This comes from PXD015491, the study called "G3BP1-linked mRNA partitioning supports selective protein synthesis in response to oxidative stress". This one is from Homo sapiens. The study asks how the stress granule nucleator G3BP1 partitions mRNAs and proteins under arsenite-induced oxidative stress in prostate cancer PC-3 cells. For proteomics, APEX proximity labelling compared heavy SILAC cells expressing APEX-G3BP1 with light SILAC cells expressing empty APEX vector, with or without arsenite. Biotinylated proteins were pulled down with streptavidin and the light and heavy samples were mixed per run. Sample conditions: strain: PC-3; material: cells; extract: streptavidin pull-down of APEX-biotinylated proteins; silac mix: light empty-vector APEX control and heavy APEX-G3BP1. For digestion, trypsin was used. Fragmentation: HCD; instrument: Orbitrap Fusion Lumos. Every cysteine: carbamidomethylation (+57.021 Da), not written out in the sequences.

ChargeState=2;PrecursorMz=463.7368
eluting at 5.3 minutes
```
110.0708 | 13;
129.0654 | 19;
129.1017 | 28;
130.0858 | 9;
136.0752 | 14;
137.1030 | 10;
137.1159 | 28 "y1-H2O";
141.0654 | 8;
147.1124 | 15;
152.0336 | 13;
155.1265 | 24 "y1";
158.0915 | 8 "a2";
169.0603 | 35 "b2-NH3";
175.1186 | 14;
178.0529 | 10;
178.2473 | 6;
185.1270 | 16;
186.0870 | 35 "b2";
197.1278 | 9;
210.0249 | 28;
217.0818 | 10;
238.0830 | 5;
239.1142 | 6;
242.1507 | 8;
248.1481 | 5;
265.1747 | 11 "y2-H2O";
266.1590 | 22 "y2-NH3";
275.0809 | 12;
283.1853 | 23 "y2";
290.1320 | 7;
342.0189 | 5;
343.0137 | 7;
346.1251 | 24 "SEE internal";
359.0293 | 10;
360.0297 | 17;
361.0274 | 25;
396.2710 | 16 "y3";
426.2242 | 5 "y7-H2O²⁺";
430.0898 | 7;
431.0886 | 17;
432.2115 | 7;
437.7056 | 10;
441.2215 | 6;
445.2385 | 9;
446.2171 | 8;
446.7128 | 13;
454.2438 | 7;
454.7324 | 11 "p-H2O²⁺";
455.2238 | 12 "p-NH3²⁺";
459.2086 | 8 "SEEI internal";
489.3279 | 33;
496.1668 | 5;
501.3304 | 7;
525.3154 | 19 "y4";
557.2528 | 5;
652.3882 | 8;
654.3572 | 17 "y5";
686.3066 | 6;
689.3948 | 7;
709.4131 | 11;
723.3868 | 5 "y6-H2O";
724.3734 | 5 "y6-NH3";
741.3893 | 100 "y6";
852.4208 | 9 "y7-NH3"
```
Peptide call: GQSEEIQK[+8.0142]
Match confidence: firm, 99%
Alternative assignments: none close
Elemental formula: C31[13C]6H63N9[15N]2O16
Precursor error: -0.6 ppm
Share of listed intensity explained: 46%
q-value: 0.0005
Taxon: Homo sapiens